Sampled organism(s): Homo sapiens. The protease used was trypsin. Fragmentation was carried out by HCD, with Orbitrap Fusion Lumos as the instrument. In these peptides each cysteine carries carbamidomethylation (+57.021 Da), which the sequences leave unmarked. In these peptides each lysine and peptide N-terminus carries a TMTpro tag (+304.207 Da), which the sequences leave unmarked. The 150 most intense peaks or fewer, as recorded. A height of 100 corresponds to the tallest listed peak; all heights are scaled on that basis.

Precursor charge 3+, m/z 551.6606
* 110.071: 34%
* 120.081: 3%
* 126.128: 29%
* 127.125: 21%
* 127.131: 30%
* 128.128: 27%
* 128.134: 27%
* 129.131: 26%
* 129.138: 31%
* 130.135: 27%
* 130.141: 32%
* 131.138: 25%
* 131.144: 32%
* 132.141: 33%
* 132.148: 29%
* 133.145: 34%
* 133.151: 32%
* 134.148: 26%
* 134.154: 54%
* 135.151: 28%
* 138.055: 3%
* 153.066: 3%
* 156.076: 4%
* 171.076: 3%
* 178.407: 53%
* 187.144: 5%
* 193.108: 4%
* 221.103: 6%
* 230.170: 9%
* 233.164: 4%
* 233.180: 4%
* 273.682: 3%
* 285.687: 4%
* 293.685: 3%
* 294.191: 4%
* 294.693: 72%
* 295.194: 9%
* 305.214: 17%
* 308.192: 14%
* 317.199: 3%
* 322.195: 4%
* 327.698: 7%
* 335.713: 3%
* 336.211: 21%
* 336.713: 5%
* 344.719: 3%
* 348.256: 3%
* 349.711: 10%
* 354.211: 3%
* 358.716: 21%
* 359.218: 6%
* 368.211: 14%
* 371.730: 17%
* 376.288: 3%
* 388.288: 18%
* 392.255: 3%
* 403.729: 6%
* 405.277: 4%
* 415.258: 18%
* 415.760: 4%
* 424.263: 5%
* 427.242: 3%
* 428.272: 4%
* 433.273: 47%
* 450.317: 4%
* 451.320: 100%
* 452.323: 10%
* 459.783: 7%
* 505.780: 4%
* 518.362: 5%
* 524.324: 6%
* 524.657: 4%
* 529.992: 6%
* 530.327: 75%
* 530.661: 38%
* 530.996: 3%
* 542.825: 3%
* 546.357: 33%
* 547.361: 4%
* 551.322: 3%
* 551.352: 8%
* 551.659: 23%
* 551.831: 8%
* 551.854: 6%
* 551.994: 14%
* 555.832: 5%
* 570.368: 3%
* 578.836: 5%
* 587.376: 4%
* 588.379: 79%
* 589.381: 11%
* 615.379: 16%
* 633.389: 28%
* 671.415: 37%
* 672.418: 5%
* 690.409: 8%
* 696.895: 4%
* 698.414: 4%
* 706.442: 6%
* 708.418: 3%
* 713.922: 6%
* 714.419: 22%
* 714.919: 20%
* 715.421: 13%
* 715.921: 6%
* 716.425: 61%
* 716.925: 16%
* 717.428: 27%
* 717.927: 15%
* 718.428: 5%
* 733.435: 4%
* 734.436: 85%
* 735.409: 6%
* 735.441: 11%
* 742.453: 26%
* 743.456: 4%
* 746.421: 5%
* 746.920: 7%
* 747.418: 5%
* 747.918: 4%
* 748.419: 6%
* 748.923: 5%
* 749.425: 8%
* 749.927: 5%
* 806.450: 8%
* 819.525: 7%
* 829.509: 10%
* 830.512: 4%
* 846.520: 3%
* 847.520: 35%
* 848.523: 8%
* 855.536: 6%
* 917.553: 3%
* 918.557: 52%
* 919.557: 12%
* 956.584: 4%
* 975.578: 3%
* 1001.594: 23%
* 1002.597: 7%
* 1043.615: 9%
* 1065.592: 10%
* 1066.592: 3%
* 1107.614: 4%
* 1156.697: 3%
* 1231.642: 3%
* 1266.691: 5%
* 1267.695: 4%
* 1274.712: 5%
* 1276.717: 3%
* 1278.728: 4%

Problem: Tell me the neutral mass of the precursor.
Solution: In daltons, 1651.960, from (m/z − 1.00728) × 3.

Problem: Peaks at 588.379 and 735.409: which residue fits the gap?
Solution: Observed difference: 147.030. Matching residue: methionine (M) with oxidation. Residue mass: 147.035.

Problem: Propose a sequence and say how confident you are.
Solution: QISTLAM[Oxidation]HK
Certainty: 0.99

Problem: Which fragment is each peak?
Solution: 110.071 -> immonium H, 126.128 -> reporter, 127.125 -> reporter, 127.131 -> reporter, 128.128 -> reporter, 128.134 -> reporter, 129.131 -> reporter, 129.138 -> reporter, 130.135 -> reporter, 130.141 -> reporter, 131.138 -> reporter, 131.144 -> reporter, 132.141 -> reporter, 132.148 -> reporter, 133.145 -> reporter, 133.151 -> reporter, 134.148 -> reporter, 134.154 -> reporter, 135.151 -> reporter, 294.693 -> y2(2+), 295.194 -> y2(2+) 13C, 305.214 -> intact tag, 336.211 -> y3-64(2+), 336.713 -> y3-64(2+) 13C, 368.211 -> y3(2+), 371.730 -> y4-64(2+), 403.729 -> y4(2+), 405.277 -> a1, 433.273 -> b1, 451.320 -> y1, 452.323 -> y1 13C, 518.362 -> a2, 530.327 -> precursor-64(3+), 530.661 -> precursor-64(3+) 13C, 530.996 -> precursor-64(3+) 13C2, 546.357 -> b2, 547.361 -> b2 13C, 551.659 -> precursor(3+), 551.994 -> precursor(3+) 13C, 570.368 -> y2-18, 588.379 -> y2, 589.381 -> y2 13C, 615.379 -> b3-18, 633.389 -> b3, 671.415 -> y3-64, 672.418 -> y3-64 13C, 706.442 -> a4, 716.425 -> b4-18, 717.428 -> b4-18 13C, 718.428 -> b4-18 13C2, 734.436 -> b4, 735.409 -> y3, 735.441 -> b4 13C, 742.453 -> y4-64, 743.456 -> y4-64 13C, 806.450 -> y4, 819.525 -> a5, 829.509 -> b5-18, 830.512 -> b5-18 13C, 847.520 -> b5, 848.523 -> b5 13C, 855.536 -> y5-64, 918.557 -> b6, 919.557 -> b6 13C, 956.584 -> y6-64, 1001.594 -> b7-64, 1002.597 -> b7-64 13C, 1043.615 -> y7-64, 1065.592 -> b7, 1066.592 -> b7 13C, 1107.614 -> y7, 1156.697 -> y8-64

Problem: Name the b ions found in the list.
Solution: b1, b2, b3, b4, b5, b6 and b7.

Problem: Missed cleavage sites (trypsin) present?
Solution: It has none.

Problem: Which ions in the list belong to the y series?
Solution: y1, y2, y3, y4 and y7.